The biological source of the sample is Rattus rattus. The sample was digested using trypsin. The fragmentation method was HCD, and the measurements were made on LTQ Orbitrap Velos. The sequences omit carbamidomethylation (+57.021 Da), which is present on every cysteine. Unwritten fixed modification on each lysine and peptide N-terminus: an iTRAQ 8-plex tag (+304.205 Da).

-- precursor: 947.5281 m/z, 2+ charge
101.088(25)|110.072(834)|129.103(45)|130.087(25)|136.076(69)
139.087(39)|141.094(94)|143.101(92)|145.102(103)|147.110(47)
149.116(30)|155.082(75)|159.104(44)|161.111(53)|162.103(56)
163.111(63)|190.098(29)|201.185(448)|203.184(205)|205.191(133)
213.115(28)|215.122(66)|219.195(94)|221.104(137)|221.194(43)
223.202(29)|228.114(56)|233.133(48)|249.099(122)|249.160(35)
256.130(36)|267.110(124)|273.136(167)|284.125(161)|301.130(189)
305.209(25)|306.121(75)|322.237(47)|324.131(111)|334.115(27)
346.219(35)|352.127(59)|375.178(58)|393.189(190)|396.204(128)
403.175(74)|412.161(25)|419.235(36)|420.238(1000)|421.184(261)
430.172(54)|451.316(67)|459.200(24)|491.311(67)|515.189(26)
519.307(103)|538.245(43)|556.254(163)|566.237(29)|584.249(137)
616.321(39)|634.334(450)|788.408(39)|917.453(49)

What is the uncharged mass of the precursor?
That works out to 1893.042 Da: (m/z − 1.00728) × 2.

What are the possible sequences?
DVDPGEHYIIK [0.99]

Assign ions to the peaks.
451.316: y1; 420.238: b1; 519.307: b2; 634.334: b3; 788.408: b5; 917.453: b6; 616.321: b3-H2O; 491.311: a2; 284.125: internal-PGE; 306.121: internal-GEH-H2O; 324.131: internal-GEH; 412.161: internal-EHY-H2O; 421.184: internal-PGEH; 430.172: internal-EHY; 584.249: internal-PGEHY; 110.072: imm. H; 136.076: imm. Y; 305.209: tag ion

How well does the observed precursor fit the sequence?
We calculate m/z 947.5301, so the error is -2.2 ppm.

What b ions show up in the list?
b1, b2, b3, b5 and b6.